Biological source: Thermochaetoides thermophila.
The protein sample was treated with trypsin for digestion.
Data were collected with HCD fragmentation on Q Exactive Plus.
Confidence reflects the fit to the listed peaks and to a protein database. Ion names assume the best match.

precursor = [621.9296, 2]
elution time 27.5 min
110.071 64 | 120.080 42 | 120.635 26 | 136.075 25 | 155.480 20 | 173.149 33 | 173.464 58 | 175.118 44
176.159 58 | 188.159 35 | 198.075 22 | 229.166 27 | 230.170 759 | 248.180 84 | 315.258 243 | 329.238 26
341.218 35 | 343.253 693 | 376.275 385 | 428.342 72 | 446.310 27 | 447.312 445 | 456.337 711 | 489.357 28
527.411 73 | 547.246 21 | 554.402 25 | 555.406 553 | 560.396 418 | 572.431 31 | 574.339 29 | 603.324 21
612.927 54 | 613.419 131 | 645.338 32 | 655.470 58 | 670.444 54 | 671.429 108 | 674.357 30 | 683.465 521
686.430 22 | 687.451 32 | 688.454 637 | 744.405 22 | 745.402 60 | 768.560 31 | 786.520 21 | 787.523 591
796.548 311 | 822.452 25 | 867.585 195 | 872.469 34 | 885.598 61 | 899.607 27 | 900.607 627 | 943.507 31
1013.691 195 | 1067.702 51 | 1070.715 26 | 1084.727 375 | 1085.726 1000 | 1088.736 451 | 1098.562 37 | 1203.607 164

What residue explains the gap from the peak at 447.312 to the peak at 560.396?
Peak-to-peak difference 113.084; matches leucine or isoleucine (L/I), residue mass 113.084.

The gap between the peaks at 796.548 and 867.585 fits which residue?
With a residue mass of 71.037, alanine (A) matches the gap of 71.037.

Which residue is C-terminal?
The residue is lysine (K).

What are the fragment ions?
376.28 is y1 +K(tmt) | 447.31 is y2 +A | 560.40 is y3 +L | 688.45 is y4 +Q | 787.52 is y5 +V | 900.61 is y6 +L | 343.25 is b1 +(tmt)-L | 456.34 is b2 +L | 555.41 is b3 +V | 683.47 is b4 +Q | 796.55 is b5 +L | 867.59 is b6 +A | 670.44 is y4-H2O | 671.43 is y4-NH3 | 315.26 is a1 | 428.34 is a2 | 527.41 is a3 | 655.47 is a4 | 612.93 is precursor-H2O^2 | 613.42 is precursor-NH3^2 | 341.22 is int(LVQ) | 230.17 is whole tag

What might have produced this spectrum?
(tmt)-LLVQLAK(tmt) (99%)

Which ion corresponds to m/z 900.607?
m/z 900.607 corresponds to y6, i.e. the last 6 residues (LVQLAK), charge 1+.

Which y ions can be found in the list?
y1, y2, y3, y4, y5 and y6.

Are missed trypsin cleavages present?
No missed sites.